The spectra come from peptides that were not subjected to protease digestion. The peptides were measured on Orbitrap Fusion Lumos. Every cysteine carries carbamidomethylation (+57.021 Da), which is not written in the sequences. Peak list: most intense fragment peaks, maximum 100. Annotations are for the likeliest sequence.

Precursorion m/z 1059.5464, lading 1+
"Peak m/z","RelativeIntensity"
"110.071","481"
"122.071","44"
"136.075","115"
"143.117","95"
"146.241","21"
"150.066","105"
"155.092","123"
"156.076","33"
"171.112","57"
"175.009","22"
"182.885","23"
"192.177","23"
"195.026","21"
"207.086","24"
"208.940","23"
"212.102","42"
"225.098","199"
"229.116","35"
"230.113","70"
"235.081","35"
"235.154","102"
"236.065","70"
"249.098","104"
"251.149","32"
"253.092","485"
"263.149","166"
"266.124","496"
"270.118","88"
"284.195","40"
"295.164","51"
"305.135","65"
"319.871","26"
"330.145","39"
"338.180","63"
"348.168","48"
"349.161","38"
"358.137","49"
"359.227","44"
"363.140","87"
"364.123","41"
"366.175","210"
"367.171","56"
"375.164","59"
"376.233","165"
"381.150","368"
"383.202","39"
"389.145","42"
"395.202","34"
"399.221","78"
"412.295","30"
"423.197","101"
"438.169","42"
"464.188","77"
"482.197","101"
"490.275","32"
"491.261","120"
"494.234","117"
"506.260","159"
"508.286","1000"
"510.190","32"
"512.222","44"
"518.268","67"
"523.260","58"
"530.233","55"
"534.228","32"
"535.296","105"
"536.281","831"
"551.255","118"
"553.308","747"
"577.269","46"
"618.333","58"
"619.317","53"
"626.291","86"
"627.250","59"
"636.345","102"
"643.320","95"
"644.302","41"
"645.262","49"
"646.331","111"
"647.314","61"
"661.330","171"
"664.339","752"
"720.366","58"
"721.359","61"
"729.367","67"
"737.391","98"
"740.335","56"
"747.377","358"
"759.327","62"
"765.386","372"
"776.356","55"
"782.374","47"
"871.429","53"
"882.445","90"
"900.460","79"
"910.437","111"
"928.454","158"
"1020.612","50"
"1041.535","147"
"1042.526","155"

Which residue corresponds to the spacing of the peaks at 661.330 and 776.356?
The two peaks differ by 115.026; this matches aspartate (D), residue mass 115.027.

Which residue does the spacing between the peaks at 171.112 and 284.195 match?
The observed gap, 113.083, agrees with the residue mass of leucine or isoleucine (L/I), 113.084.

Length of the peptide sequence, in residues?
Peptide length = 9 residues.

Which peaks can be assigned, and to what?
295.164 [y(2)], 661.330 [y(5)], 776.356 [y(6)], 171.112 [b(2)], 284.195 [b(3)], 399.221 [b(4)], 536.281 [b(5)], 664.339 [b(6)], 765.386 [b(7)], 928.454 [b(8)], 506.260 [y(4)-H2O], 643.320 [y(5)-H2O], 644.302 [y(5)-NH3], 759.327 [y(6)-NH3], 871.429 [y(7)-H2O], 518.268 [b(5)-H2O], 646.331 [b(6)-H2O], 647.314 [b(6)-NH3], 747.377 [b(7)-H2O], 910.437 [b(8)-H2O], 143.117 [a(2)], 508.286 [a(5)], 636.345 [a(6)], 737.391 [a(7)], 900.460 [a(8)], 1041.535 [prec-H2O], 1042.526 [prec-NH3], 349.161 [int(HQT-H2O)], 366.175 [int(IDH)], 367.171 [int(HQT)], 381.150 [int(DHQ)], 482.197 [int(DHQT)], 494.234 [int(IDHQ)], 530.233 [int(HQTY)], 110.071 [imm(H)], 136.075 [imm(Y)]

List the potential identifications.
{"GLIDHQTYL": "99%"}